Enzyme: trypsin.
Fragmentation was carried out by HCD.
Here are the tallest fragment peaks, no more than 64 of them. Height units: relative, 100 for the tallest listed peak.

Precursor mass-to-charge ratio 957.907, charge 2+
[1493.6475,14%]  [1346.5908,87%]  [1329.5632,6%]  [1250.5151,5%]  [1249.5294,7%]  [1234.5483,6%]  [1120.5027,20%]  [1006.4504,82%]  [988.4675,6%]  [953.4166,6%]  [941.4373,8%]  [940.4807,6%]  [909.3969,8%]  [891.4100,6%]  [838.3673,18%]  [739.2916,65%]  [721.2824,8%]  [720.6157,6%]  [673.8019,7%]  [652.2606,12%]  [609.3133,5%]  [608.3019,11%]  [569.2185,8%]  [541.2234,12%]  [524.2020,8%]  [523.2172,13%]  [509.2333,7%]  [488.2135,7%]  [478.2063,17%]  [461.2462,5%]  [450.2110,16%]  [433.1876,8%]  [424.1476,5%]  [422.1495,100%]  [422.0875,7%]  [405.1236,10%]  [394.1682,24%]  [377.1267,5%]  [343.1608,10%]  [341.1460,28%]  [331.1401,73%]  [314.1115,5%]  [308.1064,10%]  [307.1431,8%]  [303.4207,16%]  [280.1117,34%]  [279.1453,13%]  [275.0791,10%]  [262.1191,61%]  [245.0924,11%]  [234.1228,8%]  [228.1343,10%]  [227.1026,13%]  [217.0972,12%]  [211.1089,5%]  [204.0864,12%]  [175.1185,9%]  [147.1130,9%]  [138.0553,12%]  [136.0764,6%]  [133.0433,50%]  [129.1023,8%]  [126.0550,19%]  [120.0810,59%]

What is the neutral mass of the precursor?
That works out to 1913.799 Da: (m/z − 1.00728) × 2.

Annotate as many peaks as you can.
147.1130	y1
307.1431	y2
523.2172	y4
652.2606	y5
739.2916	y6
838.3673	y7
909.3969	y8
1006.4504	y9
1120.5027	y10
1249.5294	y11
1346.5908	y12
673.8019	y12++
1493.6475	y13
262.1191	b2
422.1495	b3
569.2185	b4
129.1023	y1-H2O
721.2824	y6-H2O
1329.5632	y12-NH3
245.0924	b2-NH3
405.1236	b3-NH3
234.1228	a2
541.2234	a4
227.1026	internal PE
275.0791	internal NC(+57.02)
280.1117	internal C(+57.02)F-CO
308.1064	internal C(+57.02)F
341.1460	internal PEN
488.2135	internal FPEN
509.2333	internal PENPA
608.3019	internal PENPAV
120.0810	Imm-F
133.0433	Imm-C(cam)

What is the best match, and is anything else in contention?
FNC(+57.02)FPENPAVSEESC(+57.02)K
Estimated probability: 99%

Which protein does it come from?
Sucrase-isomaltase, intestinal (Mgam2-ps, A0A571BDS5, Mus musculus), residues 916 to 931.

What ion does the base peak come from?
m/z: 422.1495 | Ion: b3 | Description: the first 3 residues (FNC), charge 1+